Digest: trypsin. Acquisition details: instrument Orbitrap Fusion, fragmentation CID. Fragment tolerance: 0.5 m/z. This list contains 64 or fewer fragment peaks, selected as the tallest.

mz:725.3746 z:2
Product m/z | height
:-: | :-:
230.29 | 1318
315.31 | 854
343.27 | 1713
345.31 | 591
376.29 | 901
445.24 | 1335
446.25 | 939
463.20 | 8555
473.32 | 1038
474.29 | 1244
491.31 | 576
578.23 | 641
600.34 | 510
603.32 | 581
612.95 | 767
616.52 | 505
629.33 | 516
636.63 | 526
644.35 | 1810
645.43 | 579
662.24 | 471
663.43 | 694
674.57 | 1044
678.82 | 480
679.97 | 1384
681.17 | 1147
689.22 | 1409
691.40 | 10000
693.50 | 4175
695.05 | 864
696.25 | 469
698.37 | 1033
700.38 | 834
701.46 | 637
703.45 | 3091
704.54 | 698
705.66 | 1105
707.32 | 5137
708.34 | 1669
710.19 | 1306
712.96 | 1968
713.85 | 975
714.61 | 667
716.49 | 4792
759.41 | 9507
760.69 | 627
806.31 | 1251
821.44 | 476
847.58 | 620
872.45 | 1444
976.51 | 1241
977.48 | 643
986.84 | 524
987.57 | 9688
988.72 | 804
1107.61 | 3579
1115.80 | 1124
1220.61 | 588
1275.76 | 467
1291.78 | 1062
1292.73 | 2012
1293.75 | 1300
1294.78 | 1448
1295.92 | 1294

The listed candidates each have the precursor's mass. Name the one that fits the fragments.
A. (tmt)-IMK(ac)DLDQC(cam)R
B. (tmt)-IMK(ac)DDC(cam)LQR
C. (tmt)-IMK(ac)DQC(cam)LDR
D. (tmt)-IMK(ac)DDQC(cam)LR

Answer: A ((tmt)-IMK(ac)DLDQC(cam)R). Tally of matched b and y ions: 14 for A, 9 for B, 9 for C and 9 for D.

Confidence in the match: 0.99
Fragment matches: 315.31 -> a1; 343.27 -> b1; 445.24 -> y3-H2O; 463.20 -> y3; 474.29 -> b2; 578.23 -> y4; 616.52 -> a3; 644.35 -> b3; 645.43 -> b3 isotope; 691.40 -> y5; 716.49 -> parent-H2O^2+; 759.41 -> b4; 806.31 -> y6; 872.45 -> b5; 976.51 -> y7; 977.48 -> y7 isotope; 987.57 -> b6; 988.72 -> b6 isotope; 1107.61 -> y8; 1275.76 -> b8